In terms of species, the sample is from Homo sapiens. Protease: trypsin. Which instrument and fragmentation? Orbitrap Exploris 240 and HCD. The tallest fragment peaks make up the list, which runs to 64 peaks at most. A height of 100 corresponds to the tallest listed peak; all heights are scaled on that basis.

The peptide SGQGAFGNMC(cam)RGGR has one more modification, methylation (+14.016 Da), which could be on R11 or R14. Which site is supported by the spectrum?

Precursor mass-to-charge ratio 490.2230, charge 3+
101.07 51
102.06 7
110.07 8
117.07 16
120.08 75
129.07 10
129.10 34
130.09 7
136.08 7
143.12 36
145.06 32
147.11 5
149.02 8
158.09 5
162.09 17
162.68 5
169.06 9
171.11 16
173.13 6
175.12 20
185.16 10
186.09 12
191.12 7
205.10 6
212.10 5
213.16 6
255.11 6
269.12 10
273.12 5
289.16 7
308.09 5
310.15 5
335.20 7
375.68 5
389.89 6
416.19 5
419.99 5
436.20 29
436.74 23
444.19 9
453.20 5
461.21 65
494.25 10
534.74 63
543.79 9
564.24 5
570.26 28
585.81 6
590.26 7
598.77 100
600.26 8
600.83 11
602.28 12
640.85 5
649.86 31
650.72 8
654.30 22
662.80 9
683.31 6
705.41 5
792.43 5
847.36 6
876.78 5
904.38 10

With the modification at R11, the peptide reads SGQGAFGNMC(cam)R(me)GGR. y1 at 175.12 and y3 at 289.16: consistent with R11, not with R14.

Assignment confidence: 90%
Ion assignments:
ion	m/z
y11++	598.77
F immonium	120.08
y8++	461.21
y9++	534.74
Q immonium	101.07
b2	145.06
y10++	570.26
y12-NH3++	654.30
y1	175.12
a2	117.07
int(GQ)	186.09
y5-NH3	602.28
int(GA)	129.07
y8-NH3	904.38
y12++	662.80
y3	289.16
y11-NH3++	590.26
y7-NH3	847.36
int(FG)	205.10
b3-H2O	255.11
y5++	310.15
y6++	375.68
b3	273.12
y1-NH3	158.09